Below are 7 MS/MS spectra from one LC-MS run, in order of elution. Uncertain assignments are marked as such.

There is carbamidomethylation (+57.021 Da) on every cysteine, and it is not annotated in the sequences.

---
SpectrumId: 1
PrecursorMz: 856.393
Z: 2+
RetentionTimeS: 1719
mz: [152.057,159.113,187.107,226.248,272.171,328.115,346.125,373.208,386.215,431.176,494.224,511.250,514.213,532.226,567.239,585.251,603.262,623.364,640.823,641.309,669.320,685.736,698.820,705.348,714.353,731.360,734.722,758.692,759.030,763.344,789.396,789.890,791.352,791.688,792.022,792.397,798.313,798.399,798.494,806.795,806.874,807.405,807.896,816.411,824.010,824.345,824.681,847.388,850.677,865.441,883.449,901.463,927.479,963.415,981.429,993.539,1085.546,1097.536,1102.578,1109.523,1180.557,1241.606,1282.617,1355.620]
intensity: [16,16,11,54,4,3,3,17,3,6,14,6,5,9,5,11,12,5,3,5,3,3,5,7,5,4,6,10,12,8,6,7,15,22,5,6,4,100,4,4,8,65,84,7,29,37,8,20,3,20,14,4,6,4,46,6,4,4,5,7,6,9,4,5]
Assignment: SVEDTAKPVSASS(+79.97)PEK [moderate]; else SVEDTAKPVSAS(+79.97)SPEK [very weak]
Positional isomers that this scan does not fully resolve.
Peak assignments (top candidate): 159.113 -> a2+, 187.107 -> b2+, 328.115 -> int. EDT-H2O, 346.125 -> int. EDT, 373.208 -> y3+, 431.176 -> b4+, 514.213 -> b5-H2O+, 532.226 -> b5+, 585.251 -> b6-H2O+, 603.262 -> b6+, 641.309 -> y12++, 698.820 -> y13++, 714.353 -> y14-H3PO4++, 731.360 -> b7+, 763.344 -> y14++, 807.405 -> p-H3PO4++, 847.388 -> p-H2O++, 883.449 -> y9-H3PO4+, 927.479 -> b9+, 963.415 -> y9-H2O+, 981.429 -> y9+, 1085.546 -> b11+, 1109.523 -> y10+, 1180.557 -> y11+, 1241.606 -> b13-H3PO4+

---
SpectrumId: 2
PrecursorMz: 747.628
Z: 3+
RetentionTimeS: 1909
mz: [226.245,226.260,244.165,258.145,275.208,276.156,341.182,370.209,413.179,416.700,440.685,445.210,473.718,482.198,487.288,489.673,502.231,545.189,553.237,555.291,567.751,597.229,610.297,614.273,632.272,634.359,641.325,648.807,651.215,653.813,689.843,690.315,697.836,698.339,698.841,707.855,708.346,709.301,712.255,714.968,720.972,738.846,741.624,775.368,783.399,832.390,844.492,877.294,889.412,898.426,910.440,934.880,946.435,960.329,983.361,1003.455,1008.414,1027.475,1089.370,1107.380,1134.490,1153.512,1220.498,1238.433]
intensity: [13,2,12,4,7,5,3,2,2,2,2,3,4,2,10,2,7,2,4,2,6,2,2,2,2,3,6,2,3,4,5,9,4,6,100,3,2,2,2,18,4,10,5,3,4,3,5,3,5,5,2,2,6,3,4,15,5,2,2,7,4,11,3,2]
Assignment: SRSY(+79.97)GDMTEMGGGGGGGGRDEK [weak]; else SRS(+79.97)YGDMTEMGGGGGGGGRDEK [very weak]; else S(+79.97)RSYGDMTEMGGGGGGGGRDEK [very weak]
Positional isomers that this scan does not fully resolve.
Peak assignments (top candidate): 258.145 -> y2-H2O+, 276.156 -> y2+, 416.700 -> y9++, 445.210 -> y10++, 473.718 -> y11++, 489.673 -> b8++, 502.231 -> y12++, 545.189 -> b9-H2O++, 567.751 -> y13++, 632.272 -> y14++, 714.968 -> p-H3PO4+++, 741.624 -> p-H2O+++, 775.368 -> y8+, 832.390 -> y9+, 877.294 -> b7+, 889.412 -> y10+, 946.435 -> y11+, 960.329 -> b8-H2O+, 983.361 -> b20++, 1003.455 -> y12+, 1089.370 -> b9-H2O+, 1107.380 -> b9+, 1134.490 -> y13+

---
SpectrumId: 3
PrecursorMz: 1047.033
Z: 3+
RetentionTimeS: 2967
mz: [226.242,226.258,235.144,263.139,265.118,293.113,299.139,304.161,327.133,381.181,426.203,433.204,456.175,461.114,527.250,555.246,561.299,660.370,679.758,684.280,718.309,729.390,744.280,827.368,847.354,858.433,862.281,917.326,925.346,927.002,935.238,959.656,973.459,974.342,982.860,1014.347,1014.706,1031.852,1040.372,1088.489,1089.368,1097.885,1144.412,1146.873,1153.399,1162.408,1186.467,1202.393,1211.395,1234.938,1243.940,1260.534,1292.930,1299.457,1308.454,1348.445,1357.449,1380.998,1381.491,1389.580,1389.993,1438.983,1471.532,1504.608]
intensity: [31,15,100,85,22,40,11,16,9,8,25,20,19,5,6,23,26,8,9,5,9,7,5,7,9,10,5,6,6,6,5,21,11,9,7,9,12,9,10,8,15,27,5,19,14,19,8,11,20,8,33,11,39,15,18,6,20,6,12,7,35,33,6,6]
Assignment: VYYEYEDDDDDDDEGDDDES(+79.97)VKEER [very strong]
Elemental formula: C124H172N29O65P
Intensity explained: 85%
Peak assignments: 235.144 -> a2+, 263.139 -> b2+, 265.118 -> int. YE-CO, 293.113 -> int. YE, 299.139 -> int. YY-CO, 304.161 -> y2+, 327.133 -> int. YY, 426.203 -> b3+, 433.204 -> y3+, 456.175 -> int. YYE, 461.114 -> int. DDDD, 527.250 -> a4+, 555.246 -> b4+, 561.299 -> y4+, 660.370 -> y5+, 679.758 -> y11++, 718.309 -> b5+, 729.390 -> y6-H3PO4+, 744.280 -> y12++, 827.368 -> y6+, 847.354 -> b6+, 858.433 -> y7-H3PO4+, 925.346 -> y16-H3PO4++, 959.656 -> y23+++, 973.459 -> y8-H3PO4+, 974.342 -> y16++, 982.860 -> y17-H3PO4++, 1031.852 -> y17++, 1040.372 -> y18-H3PO4++, 1088.489 -> y9-H3PO4+, 1089.368 -> y18++, 1097.885 -> y19-H3PO4++, 1146.873 -> y19++, 1162.408 -> y20-H3PO4++, 1186.467 -> y9+, 1202.393 -> y20-H2O++, 1211.395 -> y20++, 1243.940 -> y21-H3PO4++, 1260.534 -> y11-H3PO4+, 1292.930 -> y21++, 1308.454 -> y22-H3PO4++, 1348.445 -> y22-H2O++, 1357.449 -> y22++, 1389.580 -> y12-H3PO4+, 1389.993 -> y23-H3PO4++, 1438.983 -> y23++, 1471.532 -> y24-H3PO4++, 1504.608 -> y13-H3PO4+

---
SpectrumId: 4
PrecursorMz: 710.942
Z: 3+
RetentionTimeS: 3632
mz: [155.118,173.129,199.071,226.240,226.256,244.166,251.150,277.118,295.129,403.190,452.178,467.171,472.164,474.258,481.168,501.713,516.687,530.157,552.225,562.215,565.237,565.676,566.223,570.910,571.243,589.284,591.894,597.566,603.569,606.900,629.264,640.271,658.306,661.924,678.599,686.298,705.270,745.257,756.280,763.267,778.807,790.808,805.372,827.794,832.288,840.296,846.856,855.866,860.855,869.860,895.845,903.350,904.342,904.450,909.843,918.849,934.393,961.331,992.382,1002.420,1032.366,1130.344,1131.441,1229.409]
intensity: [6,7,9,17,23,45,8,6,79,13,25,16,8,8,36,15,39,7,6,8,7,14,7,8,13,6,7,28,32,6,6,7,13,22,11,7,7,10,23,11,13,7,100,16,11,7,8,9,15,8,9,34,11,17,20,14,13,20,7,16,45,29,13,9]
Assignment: KEEKEESDDDM(+15.99)GFS(+79.97)LFE [moderate]; else KEEKEES(+79.97)DDDM(+15.99)GFSLFE [very weak]
Positional isomers that this scan does not fully resolve.
Peak assignments (top candidate): 277.118 -> y2-H2O+, 295.129 -> y2+, 705.270 -> b12++, 778.807 -> b13++, 869.860 -> b15-H3PO4++, 909.843 -> b15-H2O++, 918.849 -> b15++, 992.382 -> b16++

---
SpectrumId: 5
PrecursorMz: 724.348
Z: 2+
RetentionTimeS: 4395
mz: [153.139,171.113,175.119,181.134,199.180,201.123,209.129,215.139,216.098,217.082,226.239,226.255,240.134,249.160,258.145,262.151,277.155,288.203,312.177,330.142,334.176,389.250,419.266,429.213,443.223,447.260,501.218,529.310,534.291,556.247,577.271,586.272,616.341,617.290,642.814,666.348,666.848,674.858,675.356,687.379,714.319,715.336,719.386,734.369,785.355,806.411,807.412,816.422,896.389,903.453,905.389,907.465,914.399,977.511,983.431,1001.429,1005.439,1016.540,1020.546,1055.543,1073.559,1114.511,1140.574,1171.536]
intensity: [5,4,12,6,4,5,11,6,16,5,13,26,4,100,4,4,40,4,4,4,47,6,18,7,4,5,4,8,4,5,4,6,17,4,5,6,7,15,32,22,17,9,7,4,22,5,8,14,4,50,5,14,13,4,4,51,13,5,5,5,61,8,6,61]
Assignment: YIGLSEASAS(+79.97)TIR [strong]
Elemental formula: C59H99N16O24P
Intensity explained: 76%
Peak assignments: 171.113 -> int. IG, 175.119 -> y1+, 201.123 -> int. LS, 215.139 -> int. TI, 217.082 -> int. SE, 240.134 -> int. GLS-H2O, 249.160 -> a2+, 258.145 -> int. GLS, 277.155 -> b2+, 288.203 -> y2+, 334.176 -> b3+, 389.250 -> y3+, 419.266 -> a4+, 447.260 -> b4+, 501.218 -> y9++, 529.310 -> y5-H3PO4+, 534.291 -> b5+, 556.247 -> y4+, 577.271 -> y11-H2O++, 586.272 -> y11++, 616.341 -> y6-H3PO4+, 642.814 -> y12++, 675.356 -> p-H3PO4++, 687.379 -> y7-H3PO4+, 714.319 -> y6+, 715.336 -> p-H2O++, 734.369 -> b7+, 785.355 -> y7+, 816.422 -> y8-H3PO4+, 896.389 -> y8-H2O+, 903.453 -> y9-H3PO4+, 914.399 -> y8+, 1001.429 -> y9+, 1016.540 -> y10-H3PO4+, 1073.559 -> y11-H3PO4+, 1114.511 -> y10+, 1171.536 -> y11+

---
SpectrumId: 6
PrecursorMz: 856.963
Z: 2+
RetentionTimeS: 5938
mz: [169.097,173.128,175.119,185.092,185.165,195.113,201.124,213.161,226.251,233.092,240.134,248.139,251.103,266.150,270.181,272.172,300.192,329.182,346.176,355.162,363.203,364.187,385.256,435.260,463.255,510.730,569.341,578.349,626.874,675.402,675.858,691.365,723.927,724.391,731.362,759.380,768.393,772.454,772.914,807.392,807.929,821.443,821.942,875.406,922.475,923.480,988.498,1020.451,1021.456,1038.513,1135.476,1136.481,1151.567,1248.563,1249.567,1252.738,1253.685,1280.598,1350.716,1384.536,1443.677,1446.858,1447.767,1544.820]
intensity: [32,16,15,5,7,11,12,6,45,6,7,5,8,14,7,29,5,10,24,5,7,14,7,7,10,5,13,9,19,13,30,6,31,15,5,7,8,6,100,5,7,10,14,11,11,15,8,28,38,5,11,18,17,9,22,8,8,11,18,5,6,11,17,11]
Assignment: APPPPPPPLLS(+79.97)PSPLR [very strong]
Elemental formula: C78H126N19O22P
Intensity explained: 47%
Peak assignments: 169.097 -> b2+, 175.119 -> y1+, 185.092 -> int. PS, 195.113 -> int. PP, 248.139 -> b3-H2O+, 266.150 -> b3+, 363.203 -> b4+, 385.256 -> y3+, 569.341 -> y5+, 578.349 -> y11-H3PO4++, 626.874 -> y12-H3PO4++, 675.402 -> y13-H3PO4++, 675.858 -> y12++, 723.927 -> y14-H3PO4++, 724.391 -> y13++, 772.454 -> y15-H3PO4++, 772.914 -> y14++, 821.443 -> y15++, 821.942 -> y15++ isotope, 1252.738 -> y12-H3PO4+, 1350.716 -> y12+, 1446.858 -> y14-H3PO4+, 1447.767 -> y13+, 1544.820 -> y14+
Likely interfering peptide: GVLYEYLEEDLQNK (2+, m/z 856.93): 270.181 -> b3+, 875.406 -> y7+, 988.498 -> y8+, 1280.598 -> y10+

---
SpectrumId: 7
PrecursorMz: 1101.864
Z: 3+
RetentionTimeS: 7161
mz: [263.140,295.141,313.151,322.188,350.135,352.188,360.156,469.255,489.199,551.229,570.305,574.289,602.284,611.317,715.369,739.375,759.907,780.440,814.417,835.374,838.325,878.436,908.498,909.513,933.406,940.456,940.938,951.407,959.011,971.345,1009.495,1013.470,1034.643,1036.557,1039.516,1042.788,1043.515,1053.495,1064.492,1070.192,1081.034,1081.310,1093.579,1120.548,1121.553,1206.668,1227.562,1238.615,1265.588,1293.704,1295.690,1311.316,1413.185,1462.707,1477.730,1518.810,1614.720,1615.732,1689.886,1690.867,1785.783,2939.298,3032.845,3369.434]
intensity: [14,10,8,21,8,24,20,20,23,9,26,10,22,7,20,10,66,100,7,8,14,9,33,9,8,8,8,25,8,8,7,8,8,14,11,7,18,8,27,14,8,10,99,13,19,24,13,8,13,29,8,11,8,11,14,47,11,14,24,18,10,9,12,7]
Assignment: DAYPFDEIIYCNIGNPQSLGQQPITFFR [very strong]
Elemental formula: C151H219N37O45S
Intensity explained: 70%
Peak assignments: 295.141 -> int. PQS-H2O, 313.151 -> int. PQS, 322.188 -> y2+, 350.135 -> b3+, 360.156 -> int. PFD, 469.255 -> y3+, 489.199 -> int. PFDE, 551.229 -> int. IYCN, 570.305 -> y4+, 602.284 -> int. PFDEI, 611.317 -> int. PQSLGQ, 715.369 -> int. PFDEII, 759.907 -> y13++, 780.440 -> y6+, 838.325 -> b7+, 908.498 -> y7+, 933.406 -> b8-H2O+, 951.407 -> b8+, 959.011 -> y17++, 1036.557 -> y8+, 1064.492 -> b9+, 1093.579 -> y9+, 1120.548 -> y19++, 1206.668 -> y10+, 1227.562 -> b10+, 1293.704 -> y11+, 1477.730 -> y25++, 1518.810 -> y13+, 1614.720 -> b13+, 1615.732 -> b13+ isotope, 1689.886 -> y15+, 1785.783 -> b15+

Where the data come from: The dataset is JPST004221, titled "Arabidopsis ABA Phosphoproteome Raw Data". Source species: Arabidopsis thaliana. The study tracks how the Arabidopsis phosphoproteome responds to abscisic acid over time in shoots and roots. Two-week-old wild-type Col-0 seedlings were treated with 50 µM ABA for 0, 15, 30 and 90 min, with three independent biological replicates per condition. Protein cleavage by trypsin. Fragmentation: HCD; instrument: Q Exactive.